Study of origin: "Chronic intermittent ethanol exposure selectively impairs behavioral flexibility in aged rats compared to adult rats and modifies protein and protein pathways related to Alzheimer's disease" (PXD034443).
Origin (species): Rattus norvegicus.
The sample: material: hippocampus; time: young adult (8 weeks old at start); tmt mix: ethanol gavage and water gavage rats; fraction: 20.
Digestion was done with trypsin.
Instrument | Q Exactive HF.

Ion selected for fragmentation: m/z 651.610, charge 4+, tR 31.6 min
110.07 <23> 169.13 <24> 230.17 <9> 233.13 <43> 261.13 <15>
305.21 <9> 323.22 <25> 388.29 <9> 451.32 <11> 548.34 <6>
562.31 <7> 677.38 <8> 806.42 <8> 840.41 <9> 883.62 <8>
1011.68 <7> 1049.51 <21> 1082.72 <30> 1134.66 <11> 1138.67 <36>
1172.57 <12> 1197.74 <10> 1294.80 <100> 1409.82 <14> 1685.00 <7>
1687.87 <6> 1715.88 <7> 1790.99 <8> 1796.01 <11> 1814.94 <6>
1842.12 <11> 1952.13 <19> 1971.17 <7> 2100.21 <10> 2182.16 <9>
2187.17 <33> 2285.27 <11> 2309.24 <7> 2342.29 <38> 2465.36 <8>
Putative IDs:
#1 M[+15.9949]LGGEEEK[+304.2071]DPDAQK[+304.2071]K[+304.2071]	very strong, 99%
Elemental formula: C93[13C]21H190N22[15N]6O37S
Matched intensity: 45%
Cleavages seen: 11 of 14
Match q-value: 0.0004
Taxon: Rattus norvegicus
Residues whose order the peaks leave open: M1-L2, G3-E5
Labelled peaks: 451.32: y1; 883.62: y2; 1011.68: y3; 1082.72: y4; 1197.74: y5; 1294.80: y6; 1409.82: y7; 1842.12: y8; 1971.17: y9; 2100.21: y10; 261.13: b2; 233.13: a2; 548.34: internal K[+304.2071]D; 677.38: internal EK[+304.2071]D; 806.42: internal EEK[+304.2071]D; 305.21: intact tag